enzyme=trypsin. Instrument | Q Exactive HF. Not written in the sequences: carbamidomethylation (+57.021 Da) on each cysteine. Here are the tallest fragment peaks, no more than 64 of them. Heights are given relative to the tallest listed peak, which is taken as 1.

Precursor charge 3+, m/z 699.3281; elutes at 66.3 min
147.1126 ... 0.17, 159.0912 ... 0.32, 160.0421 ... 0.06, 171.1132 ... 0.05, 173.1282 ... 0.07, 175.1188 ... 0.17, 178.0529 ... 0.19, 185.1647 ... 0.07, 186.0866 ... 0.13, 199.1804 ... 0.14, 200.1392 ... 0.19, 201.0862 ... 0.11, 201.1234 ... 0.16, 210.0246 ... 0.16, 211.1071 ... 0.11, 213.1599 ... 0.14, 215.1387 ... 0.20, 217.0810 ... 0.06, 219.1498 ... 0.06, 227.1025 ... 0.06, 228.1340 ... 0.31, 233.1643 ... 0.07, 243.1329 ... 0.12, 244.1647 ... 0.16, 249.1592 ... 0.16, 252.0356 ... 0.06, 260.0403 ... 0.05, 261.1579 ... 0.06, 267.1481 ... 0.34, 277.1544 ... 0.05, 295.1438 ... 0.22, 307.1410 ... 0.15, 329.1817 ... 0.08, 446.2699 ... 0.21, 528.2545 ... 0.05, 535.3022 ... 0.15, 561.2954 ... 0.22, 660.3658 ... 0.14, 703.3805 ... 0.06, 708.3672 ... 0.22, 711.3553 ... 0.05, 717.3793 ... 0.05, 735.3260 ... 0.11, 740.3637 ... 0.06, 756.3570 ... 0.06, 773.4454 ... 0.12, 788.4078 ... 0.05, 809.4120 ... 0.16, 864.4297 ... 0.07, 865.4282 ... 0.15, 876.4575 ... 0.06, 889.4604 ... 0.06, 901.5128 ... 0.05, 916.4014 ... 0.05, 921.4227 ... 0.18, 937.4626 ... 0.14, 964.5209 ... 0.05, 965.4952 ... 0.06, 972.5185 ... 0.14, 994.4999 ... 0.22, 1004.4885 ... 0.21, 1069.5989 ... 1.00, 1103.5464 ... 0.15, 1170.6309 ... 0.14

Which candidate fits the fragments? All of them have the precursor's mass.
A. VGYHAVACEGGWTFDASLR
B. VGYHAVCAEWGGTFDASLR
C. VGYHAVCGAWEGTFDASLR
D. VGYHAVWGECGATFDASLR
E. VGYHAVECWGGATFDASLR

Choose E, VGYHAVECWGGATFDASLR. b and y ions that find a matching peak: 7 for A, 7 for B, 7 for C, 8 for D and 11 for E.

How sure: confident
Explained peaks: W immonium at 159.0912, y5+ at 561.2954, y10+ at 994.4999, y6+ at 708.3672, y4+ at 446.2699, y1+ at 175.1188, y7+ at 809.4120, y9+ at 937.4626, int(GGA) at 186.0866, y13++ at 735.3260, b7+ at 756.3570, b5+ at 528.2545, b8+ at 916.4014